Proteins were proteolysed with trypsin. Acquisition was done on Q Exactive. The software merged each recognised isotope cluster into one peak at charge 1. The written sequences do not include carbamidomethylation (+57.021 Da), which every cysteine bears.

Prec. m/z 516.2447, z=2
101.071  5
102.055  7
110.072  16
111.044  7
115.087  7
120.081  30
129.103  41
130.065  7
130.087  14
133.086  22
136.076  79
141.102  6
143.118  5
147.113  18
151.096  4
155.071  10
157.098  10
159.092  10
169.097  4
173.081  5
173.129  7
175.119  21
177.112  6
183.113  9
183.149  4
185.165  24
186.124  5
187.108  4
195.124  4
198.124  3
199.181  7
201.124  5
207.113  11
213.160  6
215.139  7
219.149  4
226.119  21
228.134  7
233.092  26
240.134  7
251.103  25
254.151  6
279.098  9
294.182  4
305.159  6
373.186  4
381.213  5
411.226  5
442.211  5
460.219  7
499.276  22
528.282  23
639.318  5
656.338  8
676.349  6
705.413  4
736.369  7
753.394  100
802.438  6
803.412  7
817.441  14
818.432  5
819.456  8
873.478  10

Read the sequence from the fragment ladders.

The precursor is at m/z 516.2447, its charge is 2+, and its neutral mass is 1030.475 Da.

In the y series, reading runs from the C-terminus and begins at water plus a proton (19.018):
y1 147.113: +128.095 = K
y2 294.182: +147.069 = F
y3 381.213: +87.031 = S
y4 528.282: +147.069 = F
y5 656.338: +128.056 = Q
y6 753.394: +97.056 = P
Spacing between the final y ion and MH+: 278.09 = a gap that could be D + Y, or M + M(+15.99)

Result: <278.09>PQFSFK, incomplete where a mass is shown.

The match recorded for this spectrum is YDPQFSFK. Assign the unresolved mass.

278.09 = YD (calculated 278.090)
Peptide mass: 1030.476 Da (calculated).

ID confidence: 99%
Annotation: 101.07 [imm Q], 120.08 [imm F], 129.10 [y1-H2O], 130.09 [y1-NH3], 136.08 [imm Y], 147.11 [y1], 198.12 [PQ-CO internal], 226.12 [PQ internal], 251.10 [a2], 279.10 [b2], 294.18 [y2], 373.19 [PQF internal], 381.21 [y3], 460.22 [PQFS internal], 528.28 [y4], 639.32 [y5-NH3], 656.34 [y5], 736.37 [y6-NH3], 753.39 [y6]